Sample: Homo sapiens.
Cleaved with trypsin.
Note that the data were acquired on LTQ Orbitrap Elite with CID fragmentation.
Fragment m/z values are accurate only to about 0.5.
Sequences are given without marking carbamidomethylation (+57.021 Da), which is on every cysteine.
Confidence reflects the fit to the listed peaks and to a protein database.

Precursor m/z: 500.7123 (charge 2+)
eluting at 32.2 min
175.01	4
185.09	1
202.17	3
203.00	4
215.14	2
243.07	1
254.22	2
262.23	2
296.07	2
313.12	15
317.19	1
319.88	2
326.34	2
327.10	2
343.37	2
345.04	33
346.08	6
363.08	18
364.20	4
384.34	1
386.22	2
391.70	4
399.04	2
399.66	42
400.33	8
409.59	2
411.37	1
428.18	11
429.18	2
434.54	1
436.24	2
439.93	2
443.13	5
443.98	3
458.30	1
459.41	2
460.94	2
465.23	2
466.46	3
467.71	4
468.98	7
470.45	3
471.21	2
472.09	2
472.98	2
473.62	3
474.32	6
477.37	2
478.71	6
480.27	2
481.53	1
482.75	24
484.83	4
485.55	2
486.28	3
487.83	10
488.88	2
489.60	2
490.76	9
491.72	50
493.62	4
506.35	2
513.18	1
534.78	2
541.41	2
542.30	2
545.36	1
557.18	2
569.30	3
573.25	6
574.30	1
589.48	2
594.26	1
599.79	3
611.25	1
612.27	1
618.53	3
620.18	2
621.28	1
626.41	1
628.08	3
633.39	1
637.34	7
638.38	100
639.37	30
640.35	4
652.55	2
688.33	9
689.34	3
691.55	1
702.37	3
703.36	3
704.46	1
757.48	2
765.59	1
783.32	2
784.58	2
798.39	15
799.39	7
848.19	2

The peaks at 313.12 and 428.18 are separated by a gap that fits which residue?
The gap equals 115.06 and corresponds to aspartate (D), which has a residue mass of 115.03.

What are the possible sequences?
1. DSCPLDCK(+6) - 99%

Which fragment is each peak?
175.01 a2 | 203.00 b2 | 313.12 y2 | 345.04 b3-H2O | 363.08 b3 | 364.20 b3 13C | 399.66 y6 2+ | 428.18 y3 | 429.18 y3 13C | 491.72 p-H2O 2+ | 573.25 b5 | 574.30 b5 13C | 638.38 y5 | 639.37 y5 13C | 688.33 b6 | 689.34 b6 13C | 798.39 y6 | 799.39 y6 13C

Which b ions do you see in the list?
b2, b3, b5 and b6.

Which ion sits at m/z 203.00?
That's b2 at m/z 203.00, in other words the first 2 residues (DS), charge 1+.